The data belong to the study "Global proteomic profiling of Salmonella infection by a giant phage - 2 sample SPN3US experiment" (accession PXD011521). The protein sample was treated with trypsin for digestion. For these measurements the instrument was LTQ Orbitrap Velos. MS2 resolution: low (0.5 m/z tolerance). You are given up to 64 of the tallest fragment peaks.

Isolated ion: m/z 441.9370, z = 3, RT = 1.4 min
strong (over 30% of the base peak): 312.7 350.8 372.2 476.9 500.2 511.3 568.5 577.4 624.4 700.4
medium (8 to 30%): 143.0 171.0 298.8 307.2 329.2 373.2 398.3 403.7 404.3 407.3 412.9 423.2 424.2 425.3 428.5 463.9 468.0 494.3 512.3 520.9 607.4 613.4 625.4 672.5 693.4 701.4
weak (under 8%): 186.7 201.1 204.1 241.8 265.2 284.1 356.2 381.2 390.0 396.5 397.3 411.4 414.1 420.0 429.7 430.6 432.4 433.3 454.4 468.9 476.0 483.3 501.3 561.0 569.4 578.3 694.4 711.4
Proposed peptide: GILNLLSLQPAGK
Probability correct: 99%
Molecular formula: C60H106N16O17; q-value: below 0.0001; Measured neutral mass: 1322.789 Da
Fragment assignments: 143.0 -> a2 or b3++ | 171.0 -> b2 | 204.1 -> y2 | 284.1 -> b3 | 307.2 -> y6++ | 312.7 -> b6++ | 350.8 -> y7++ | 356.2 -> b7++ | 372.2 -> y4 | 373.2 -> y4 isotope | 381.2 -> b4-NH3 | 398.3 -> b4 or y8-H2O++ | 407.3 -> y8++ | 412.9 -> b8++ | 463.9 -> y9++ | 476.9 -> b9++ | 494.3 -> b5-NH3 | 500.2 -> y5 | 501.3 -> y5 isotope | 511.3 -> b5 | 512.3 -> b5 isotope | 520.9 -> y10++ | 561.0 -> b11++ | 577.4 -> y11++ | 607.4 -> b6-NH3 | 613.4 -> y6 | 624.4 -> b6 | 625.4 -> b6 isotope | 693.4 -> b7-H2O | 700.4 -> y7 | 701.4 -> y7 isotope | 711.4 -> b7